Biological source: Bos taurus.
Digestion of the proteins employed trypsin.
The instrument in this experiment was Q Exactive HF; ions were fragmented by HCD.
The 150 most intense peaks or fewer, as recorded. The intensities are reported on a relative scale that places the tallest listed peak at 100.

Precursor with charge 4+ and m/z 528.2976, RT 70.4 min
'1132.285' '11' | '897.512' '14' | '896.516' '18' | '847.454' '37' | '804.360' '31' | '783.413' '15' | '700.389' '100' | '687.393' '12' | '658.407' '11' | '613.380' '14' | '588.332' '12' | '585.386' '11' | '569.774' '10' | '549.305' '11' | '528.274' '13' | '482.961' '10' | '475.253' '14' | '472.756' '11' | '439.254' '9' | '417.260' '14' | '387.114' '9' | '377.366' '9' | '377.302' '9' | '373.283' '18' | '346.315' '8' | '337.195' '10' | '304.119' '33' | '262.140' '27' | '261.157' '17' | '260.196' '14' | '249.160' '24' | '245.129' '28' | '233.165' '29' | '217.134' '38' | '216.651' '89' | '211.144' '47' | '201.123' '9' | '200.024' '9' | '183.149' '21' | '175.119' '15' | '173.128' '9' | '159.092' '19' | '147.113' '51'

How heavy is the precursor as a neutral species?
Computed: 2109.161 Da. Method: (m/z − 1.00728) × 4.

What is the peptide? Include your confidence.
LFRPVSTDGQLHTLGDLLK, firm, 99%

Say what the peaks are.
y1	147.113
a2	233.165
y2	260.196
b2	261.157
y3	373.283
b3	417.260
a5	585.386
b5	613.380
y6	658.407
b14++	783.413
y16++	847.454
y8	896.516
y8 isotope	897.512

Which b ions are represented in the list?
b2, b3, b5 and b14.

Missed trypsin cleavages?
No missed sites.

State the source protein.
Autophagy protein 5 (ATG5, Q3MQ24), residues 202 to 220.

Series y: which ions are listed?
y1, y2, y3, y6, y8 and y16.